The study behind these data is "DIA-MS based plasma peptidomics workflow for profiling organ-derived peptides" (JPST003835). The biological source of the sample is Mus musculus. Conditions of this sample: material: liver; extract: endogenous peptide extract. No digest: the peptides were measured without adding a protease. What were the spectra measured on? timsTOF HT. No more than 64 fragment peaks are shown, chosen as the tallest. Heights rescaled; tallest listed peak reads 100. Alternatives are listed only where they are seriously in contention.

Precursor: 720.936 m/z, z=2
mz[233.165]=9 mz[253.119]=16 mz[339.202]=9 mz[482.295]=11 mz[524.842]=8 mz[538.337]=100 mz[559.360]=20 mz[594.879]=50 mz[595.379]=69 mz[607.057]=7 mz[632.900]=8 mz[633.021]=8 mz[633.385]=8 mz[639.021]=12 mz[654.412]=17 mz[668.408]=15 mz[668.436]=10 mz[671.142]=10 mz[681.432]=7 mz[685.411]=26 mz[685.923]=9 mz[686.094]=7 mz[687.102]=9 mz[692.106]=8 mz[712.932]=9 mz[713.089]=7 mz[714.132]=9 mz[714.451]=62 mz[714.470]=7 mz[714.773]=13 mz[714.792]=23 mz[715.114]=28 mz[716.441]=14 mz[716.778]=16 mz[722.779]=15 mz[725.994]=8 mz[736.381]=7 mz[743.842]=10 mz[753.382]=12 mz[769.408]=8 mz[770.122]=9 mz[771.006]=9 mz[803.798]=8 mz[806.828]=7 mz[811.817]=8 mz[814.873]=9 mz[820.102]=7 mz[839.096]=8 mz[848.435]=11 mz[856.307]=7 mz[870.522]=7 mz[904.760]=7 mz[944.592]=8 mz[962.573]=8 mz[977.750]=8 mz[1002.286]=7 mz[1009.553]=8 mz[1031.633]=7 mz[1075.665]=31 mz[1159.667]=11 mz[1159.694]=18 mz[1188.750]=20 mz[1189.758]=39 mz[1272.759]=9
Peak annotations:
* 253.119 = y2 +FS
* 944.592 = y8
* 1031.633 = y9 +S
* 1159.694 = y11 +GA
* 1272.759 = y12 +L
* 685.411 = y13^2 +P
* 339.202 = b4
* 962.573 = b10
* 1075.665 = b11 +L
* 538.337 = b11^2
* 1188.750 = b12 +L
* 594.879 = b12^2
* 668.408 = b13^2 +F
* 595.379 = b12^2 isotope
Shortlist:
  APLGASPRLVLLFS (prob. 99%)
Elemental formula: C68H113N17O17 | Monoisotopic mass: 1439.8500 Da | Explained intensity: 40% | Cleavages seen: 10 of 13 | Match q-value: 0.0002 | From protein: Phosphomevalonate kinase (Pmvk, Q9D1G2) | Measured neutral mass: 1439.857 Da